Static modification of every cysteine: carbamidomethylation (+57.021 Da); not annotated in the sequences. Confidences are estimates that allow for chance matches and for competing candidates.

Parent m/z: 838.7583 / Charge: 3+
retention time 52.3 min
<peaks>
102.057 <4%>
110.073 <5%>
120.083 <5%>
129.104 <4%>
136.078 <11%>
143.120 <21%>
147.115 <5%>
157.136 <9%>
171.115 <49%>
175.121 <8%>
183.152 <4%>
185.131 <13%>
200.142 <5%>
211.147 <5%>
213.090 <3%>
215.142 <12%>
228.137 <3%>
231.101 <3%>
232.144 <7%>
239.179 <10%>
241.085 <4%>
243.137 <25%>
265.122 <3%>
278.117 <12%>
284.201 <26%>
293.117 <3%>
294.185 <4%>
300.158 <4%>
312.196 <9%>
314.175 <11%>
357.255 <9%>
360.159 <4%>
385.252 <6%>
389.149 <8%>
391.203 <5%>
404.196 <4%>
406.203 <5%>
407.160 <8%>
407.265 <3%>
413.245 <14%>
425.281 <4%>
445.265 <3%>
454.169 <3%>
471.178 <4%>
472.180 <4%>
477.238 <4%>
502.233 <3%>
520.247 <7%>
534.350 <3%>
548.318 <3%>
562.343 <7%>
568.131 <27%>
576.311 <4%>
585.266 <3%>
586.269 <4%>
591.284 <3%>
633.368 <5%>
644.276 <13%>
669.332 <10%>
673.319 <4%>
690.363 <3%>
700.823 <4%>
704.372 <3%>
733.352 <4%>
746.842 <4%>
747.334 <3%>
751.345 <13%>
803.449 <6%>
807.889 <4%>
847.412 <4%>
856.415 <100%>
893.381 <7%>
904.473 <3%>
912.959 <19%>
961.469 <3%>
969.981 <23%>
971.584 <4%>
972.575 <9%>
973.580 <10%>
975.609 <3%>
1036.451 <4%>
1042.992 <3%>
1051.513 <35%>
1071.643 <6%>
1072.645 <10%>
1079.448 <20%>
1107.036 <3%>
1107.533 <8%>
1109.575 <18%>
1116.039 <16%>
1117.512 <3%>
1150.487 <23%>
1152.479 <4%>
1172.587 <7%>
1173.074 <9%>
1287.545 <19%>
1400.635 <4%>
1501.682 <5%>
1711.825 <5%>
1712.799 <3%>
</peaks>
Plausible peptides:
1) VALEYNLPITLHAGECGCAGNVR (confident, 99%)
Modifications: only the fixed ones
Molecular formula: C107H172N32O34S2
Calculated mass: 2513.2155 Da
Mass error: +14.9 ppm
Share of listed intensity explained: 72%
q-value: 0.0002
Order not shown by the fragments: V1-A2, G14-E15, G17-V22
Assignments: imm E at 102.057 | imm H at 110.073 | imm Y at 136.078 | a2 at 143.120 | int(AL-CO) at 157.136 | b2 at 171.115 | y1 at 175.121 | int(LP-CO) at 183.152 | int(AL) at 185.131 | int(NL-CO) at 200.142 | int(LP) at 211.147 | int(IT) at 215.142 | int(NL) at 228.137 | int(LE) at 243.137 | int(EY-CO) at 265.122 | int(YN) at 278.117 | b3 at 284.201 | int(EY) at 293.117 | int(PIT-H2O) at 294.185 | int(PIT) at 312.196 | int(ALE) at 314.175 | a4 at 385.252 | int(EYN-H2O) at 389.149 | int(YNL) at 391.203 | int(LEY) at 406.203 | int(EYN) at 407.160 | b4 at 413.245 | int(LPIT) at 425.281 | int(ALEY) at 477.238 | int(LEYN) at 520.247 | a5 at 548.318 | int(PITLH) at 562.343 | b5 at 576.311 | y12++ at 644.276 | y13++ at 700.823 | y7 at 733.352 | y14++ at 751.345 | y15++ at 807.889 | y16-H2O++ at 847.412 | y16++ at 856.415 | y8 at 893.381 | y17++ at 912.959 | y18-NH3++ at 961.469 | y18++ at 969.981 | y19-NH3++ at 1042.992 | y19++ at 1051.513 | y10 at 1079.448 | y20-H2O++ at 1107.036 | y20++ at 1116.039 | y11 at 1150.487 | y21++ at 1172.587 | y12 at 1287.545 | y13 at 1400.635 | y14 at 1501.682 | y16 at 1711.825

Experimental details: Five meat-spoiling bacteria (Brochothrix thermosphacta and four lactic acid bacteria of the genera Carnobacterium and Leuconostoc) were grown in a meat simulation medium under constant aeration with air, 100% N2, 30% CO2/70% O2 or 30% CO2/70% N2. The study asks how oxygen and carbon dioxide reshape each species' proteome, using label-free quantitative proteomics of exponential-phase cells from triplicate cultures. Recorded for this sample: material: bacterial cells; medium: meat simulation medium; time: exponential growth phase. Proteins were proteolysed with trypsin. Acquisition details: instrument Q Exactive HF-X, fragmentation HCD.